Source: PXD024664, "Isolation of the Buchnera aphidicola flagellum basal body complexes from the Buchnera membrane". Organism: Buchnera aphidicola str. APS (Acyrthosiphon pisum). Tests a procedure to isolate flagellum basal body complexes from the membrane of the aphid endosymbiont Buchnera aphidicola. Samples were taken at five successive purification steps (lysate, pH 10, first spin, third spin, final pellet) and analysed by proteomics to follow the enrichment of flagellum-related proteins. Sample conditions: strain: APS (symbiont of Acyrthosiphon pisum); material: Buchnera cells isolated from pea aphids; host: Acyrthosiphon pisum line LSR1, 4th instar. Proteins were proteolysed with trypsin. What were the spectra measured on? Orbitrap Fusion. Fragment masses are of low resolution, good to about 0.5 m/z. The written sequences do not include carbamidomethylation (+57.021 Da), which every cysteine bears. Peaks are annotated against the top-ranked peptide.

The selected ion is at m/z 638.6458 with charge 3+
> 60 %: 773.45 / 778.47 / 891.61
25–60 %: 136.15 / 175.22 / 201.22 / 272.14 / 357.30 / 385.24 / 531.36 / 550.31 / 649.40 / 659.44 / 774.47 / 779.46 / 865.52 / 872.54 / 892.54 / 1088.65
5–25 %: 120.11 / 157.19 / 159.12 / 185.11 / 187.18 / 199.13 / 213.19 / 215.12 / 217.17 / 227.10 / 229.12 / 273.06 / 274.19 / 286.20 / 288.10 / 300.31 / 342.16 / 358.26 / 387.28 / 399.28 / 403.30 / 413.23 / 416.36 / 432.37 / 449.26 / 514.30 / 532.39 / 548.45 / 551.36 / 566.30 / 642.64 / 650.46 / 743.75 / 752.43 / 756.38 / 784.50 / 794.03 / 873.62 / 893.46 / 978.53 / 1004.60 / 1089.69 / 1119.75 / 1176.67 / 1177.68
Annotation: 175.22 [y1]; 416.36 [y3]; 531.36 [y4]; 659.44 [y5]; 773.45 [y6]; 387.28 [y6 2+]; 872.54 [y7]; 1088.65 [y9]; 215.12 [b2]; 566.30 [b5]; 357.30 [b6 2+]; 157.19 [y1-H2O]; 399.28 [y3-NH3]; 514.30 [y4-NH3]; 187.18 [a2]; 120.11 [imm(F)]; 136.15 [imm(Y)]; 532.39 [y4 isotope]; 774.47 [y6 isotope]; 873.62 [y7 isotope]; 1089.69 [y9 isotope]
Top hit: VDYSTFLSEVNQDQIR
Confidence: 99%
Other contenders: none
Modifications: none
Formula: C83H128N22O30
Monoisotopic mass: 1912.9167 Da
Explained intensity: 36%
Bond coverage: 10 of 15
Residues whose order the peaks leave open: V1-D2, Y3-T5, S8-E9, Q14-I15